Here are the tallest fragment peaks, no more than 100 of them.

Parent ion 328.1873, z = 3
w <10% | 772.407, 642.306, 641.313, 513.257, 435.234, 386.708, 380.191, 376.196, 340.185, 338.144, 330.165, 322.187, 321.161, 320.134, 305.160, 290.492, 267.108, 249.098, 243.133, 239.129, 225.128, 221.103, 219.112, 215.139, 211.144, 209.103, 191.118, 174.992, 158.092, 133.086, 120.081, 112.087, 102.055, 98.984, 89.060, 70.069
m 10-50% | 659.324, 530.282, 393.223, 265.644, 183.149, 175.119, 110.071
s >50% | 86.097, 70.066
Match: LPIEHAFR (confidence 99%)
Formula: C46H71N13O11
Calculated mass: 981.5396 Da
Share of listed intensity explained: 93%
Measured neutral mass: 981.540 Da
Explained peaks: 70.066 (imm. P) | 86.097 (imm. L/I) | 102.055 (imm. E) | 110.071 (imm. H) | 112.087 (imm. R-NH3) | 120.081 (imm. F) | 158.092 (y1-NH3) | 175.119 (y1) | 183.149 (a2) | 191.118 (int. AF-CO) | 209.103 (int. HA) | 211.144 (b2) | 215.139 (int. IE-CO) | 219.112 (int. AF) | 243.133 (int. IE) | 249.098 (int. EH-H2O) | 265.644 (y4^2) | 267.108 (int. EH) | 290.492 (y7^3) | 305.160 (y2-NH3) | 320.134 (int. EHA-H2O) | 321.161 (y5-H2O^2) | 322.187 (y2) | 330.165 (y5^2) | 338.144 (int. EHA) | 340.185 (int. PIE) | 376.196 (y3-NH3) | 380.191 (int. IEH) | 386.708 (y6^2) | 393.223 (y3) | 435.234 (y7^2) | 513.257 (y4-NH3) | 530.282 (y4) | 641.313 (y5-H2O) | 659.324 (y5) | 772.407 (y6)

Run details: enzyme=trypsin. The fragmentation method was HCD.